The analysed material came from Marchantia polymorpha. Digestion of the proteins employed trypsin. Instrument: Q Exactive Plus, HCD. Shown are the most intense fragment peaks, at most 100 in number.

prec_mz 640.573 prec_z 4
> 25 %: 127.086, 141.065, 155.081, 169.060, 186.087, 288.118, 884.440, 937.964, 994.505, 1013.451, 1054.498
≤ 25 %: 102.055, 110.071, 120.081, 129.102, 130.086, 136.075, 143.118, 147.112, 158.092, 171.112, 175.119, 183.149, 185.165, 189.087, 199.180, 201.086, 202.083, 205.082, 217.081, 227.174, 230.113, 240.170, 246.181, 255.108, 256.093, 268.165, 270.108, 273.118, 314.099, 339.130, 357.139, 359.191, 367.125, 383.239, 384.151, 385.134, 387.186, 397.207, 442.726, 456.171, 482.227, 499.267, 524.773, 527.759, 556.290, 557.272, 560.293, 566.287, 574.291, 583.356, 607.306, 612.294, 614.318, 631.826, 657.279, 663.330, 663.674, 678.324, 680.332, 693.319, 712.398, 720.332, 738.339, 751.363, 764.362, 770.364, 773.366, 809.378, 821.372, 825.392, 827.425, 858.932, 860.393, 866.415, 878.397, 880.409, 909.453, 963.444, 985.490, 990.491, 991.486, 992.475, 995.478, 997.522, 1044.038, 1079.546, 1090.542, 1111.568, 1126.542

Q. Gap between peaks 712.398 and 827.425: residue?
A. For a gap of 115.027, the match is aspartate (D), with residue mass 115.027.

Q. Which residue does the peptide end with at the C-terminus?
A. K (lysine).

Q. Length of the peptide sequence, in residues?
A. 26 residues in total.

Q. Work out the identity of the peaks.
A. 147.112 = y1, 246.181 = y2, 383.239 = y3, 583.356 = y5, 712.398 = y6, 827.425 = y7, 884.440 = y8, 442.726 = y8^2, 997.522 = y9, 499.267 = y9^2, 1111.568 = y11, 556.290 = y11^2, 858.932 = y17^2, 909.453 = y18^2, 937.964 = y19^2, 994.505 = y20^2, 663.330 = y20^3, 1044.038 = y21^2, 1079.546 = y22^2, 186.087 = b2, 273.118 = b3, 129.102 = y1-H2O, 130.086 = y1-NH3, 985.490 = y20-H2O^2, 169.060 = b2-NH3, 255.108 = b3-H2O, 256.093 = b3-NH3, 384.151 = b4-H2O, 385.134 = b4-NH3, 456.171 = b5-NH3, 680.332 = b14-H2O^2, 773.366 = b17-NH3^2, 158.092 = a2, 143.118 = int(AV-CO), 171.112 = int(AV), 189.087 = int(SE-CO), 201.086 = int(EA), 202.083 = int(NS), 217.081 = int(SE), 270.108 = int(SEA-H2O), 288.118 = int(SEA), 387.186 = int(SEAV), 102.055 = Imm-E, 110.071 = Imm-H, 136.075 = Imm-Y

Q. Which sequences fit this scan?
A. ANSEAVLGTYKGDAAGGLGDESLHVK
Match confidence: confident, 99%